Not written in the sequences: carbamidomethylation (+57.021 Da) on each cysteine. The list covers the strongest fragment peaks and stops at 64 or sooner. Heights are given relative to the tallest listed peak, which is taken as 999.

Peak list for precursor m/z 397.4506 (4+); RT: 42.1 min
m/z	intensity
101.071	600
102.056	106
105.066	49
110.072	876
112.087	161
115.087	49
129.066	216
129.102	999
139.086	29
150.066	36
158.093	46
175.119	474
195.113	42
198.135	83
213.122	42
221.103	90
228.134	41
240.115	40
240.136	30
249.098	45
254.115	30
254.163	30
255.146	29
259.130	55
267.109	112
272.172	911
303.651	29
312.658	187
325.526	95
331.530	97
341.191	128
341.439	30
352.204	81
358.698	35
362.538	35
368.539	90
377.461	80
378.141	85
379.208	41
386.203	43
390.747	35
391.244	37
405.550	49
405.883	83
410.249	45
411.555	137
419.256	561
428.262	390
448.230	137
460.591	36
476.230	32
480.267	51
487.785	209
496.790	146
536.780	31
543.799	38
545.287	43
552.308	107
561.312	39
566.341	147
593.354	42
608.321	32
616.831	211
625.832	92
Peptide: GAKEEHGGLIRS[Phospho]PR
Probability correct: 99%
Mods: phosphorylation on S12; Monoisotopic mass: 1585.7726 Da; Mass error: +0.4 ppm; Share of listed intensity explained: 55%; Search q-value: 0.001; Protein: Splicing factor U2AF 65 kDa subunit (U2AF2, P26368); Location: 68-81; Observed mass: 1585.773 Da; Residues the ladder does not order: G1-A2, K3-E4, E5-S12
Assigned peaks: [(101.071, "a2"), (102.056, "E immonium"), (110.072, "H immonium"), (112.087, "R-NH3 immonium"), (129.066, "b2"), (158.093, "y1-NH3"), (175.119, "y1"), (228.134, "GGL internal"), (240.136, "b3-NH3"), (249.098, "EH-H2O internal"), (254.163, "y2-H2O"), (255.146, "y2-NH3"), (267.109, "EH internal"), (272.172, "y2"), (341.191, "y3-H3PO4"), (386.203, "b4"), (390.747, "y7-H3PO4++"), (419.256, "y8-H3PO4++"), (487.785, "y9-H3PO4++"), (552.308, "y10-H3PO4++"), (616.831, "y11-H3PO4++")]

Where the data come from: Sample organism: Homo sapiens. Recorded for this sample: health: multiple myeloma; strain: MM.1S; extract: phosphopeptide enrichment (Fe3+-IMAC). Protein cleavage by trypsin. MS/MS on Q Exactive Plus, fragmentation by HCD.